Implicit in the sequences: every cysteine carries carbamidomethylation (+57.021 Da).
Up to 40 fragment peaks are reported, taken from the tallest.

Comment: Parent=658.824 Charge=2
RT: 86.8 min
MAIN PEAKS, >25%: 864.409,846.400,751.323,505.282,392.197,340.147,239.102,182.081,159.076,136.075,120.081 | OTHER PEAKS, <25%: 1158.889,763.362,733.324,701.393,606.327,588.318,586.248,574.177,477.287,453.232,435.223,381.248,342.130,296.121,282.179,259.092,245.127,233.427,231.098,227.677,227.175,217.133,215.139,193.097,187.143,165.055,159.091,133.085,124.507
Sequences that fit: {"EETPFFLLTGY": 0.99}
Intensity explained: 72% | Bonds covered: 6 of 10 | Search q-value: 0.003 | Protein: Desmoglein-2 (DSG2, Q14126) | Measured neutral mass: 1315.633 Da | Termini: one end was not made by the enzyme | Stretches of unproven order: T3-F6
What each peak is: Imm-F 120.081; Imm-Y 136.075; int TG 159.076; y1 182.081; int LT-CO 187.143; int LT 215.139; int PF-CO 217.133; int LL 227.175; a2 231.098; y2 239.102; int PF 245.127; b2 259.092; y3 340.147; b3-H2O 342.130; int PFF 392.197; y4-H2O 435.223; y4 453.232; int PFFL 505.282; b5-H2O 586.248; b6 751.323; b7-H2O 846.400; b7 864.409

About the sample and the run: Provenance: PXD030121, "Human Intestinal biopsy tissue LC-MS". The specimen is from Homo sapiens. Sample details: material: colon biopsy tissue; clinical group: severe ulcerative colitis; treatment: none (no infliximab history). Protein digestion was performed with trypsin. Instrument: Orbitrap Exploris 480, HCD.